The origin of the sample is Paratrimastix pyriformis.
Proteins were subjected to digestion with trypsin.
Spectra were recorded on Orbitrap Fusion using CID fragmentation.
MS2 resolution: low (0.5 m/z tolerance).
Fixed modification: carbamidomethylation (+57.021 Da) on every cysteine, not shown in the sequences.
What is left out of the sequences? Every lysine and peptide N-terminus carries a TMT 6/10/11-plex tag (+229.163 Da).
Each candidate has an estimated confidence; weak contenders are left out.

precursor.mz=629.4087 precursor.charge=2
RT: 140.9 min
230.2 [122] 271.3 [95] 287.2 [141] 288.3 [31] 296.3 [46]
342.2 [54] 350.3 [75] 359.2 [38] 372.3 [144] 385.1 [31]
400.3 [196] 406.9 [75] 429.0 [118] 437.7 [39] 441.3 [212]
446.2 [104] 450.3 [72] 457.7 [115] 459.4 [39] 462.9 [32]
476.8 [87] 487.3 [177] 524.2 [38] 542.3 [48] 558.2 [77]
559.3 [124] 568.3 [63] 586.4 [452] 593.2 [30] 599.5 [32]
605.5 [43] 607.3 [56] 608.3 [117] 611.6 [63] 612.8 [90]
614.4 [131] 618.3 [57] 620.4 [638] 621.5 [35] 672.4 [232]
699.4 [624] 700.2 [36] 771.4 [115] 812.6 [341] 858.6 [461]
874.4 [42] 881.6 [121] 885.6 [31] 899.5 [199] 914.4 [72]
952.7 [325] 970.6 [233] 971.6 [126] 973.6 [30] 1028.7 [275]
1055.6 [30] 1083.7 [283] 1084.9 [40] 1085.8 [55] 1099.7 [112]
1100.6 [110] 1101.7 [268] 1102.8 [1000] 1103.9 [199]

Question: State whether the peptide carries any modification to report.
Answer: No.

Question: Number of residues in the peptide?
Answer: A total of 10 residues.

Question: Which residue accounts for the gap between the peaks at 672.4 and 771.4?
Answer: The two peaks differ by 99.0; this matches valine (V), residue mass 99.1.

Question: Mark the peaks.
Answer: 359.2 is y3 +ALR, 446.2 is y4 +S, 559.3 is y5 +L, 672.4 is y6 +L, 771.4 is y7 +V, 858.6 is y8 +S, 971.6 is y9 +L, 287.2 is b1 +G, 400.3 is b2 +L, 487.3 is b3 +S, 586.4 is b4 +V, 699.4 is b5 +L, 812.6 is b6 +L, 899.5 is b7 +S, 970.6 is b8 +A, 1083.7 is b9 +L, 342.2 is y3-NH3, 542.3 is y5-NH3, 568.3 is b4-H2O, 881.6 is b7-H2O, 952.7 is b8-H2O, 372.3 is a2, 459.4 is a3, 620.4 is parent-H2O++, 700.2 is b5 isotope, 1084.9 is b9 isotope

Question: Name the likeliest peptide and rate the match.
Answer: GLSVLLSALR (prob. 0.99)

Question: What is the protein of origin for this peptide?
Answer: UBR-type domain-containing protein (PAPYR_8638, A0ABQ8UDN7), residues 1814 to 1823.

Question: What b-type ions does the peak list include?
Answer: b1, b2, b3, b4, b5, b6, b7, b8 and b9.

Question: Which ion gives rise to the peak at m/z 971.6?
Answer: m/z 971.6: y9, the last 9 residues (LSVLLSALR), charge 1+.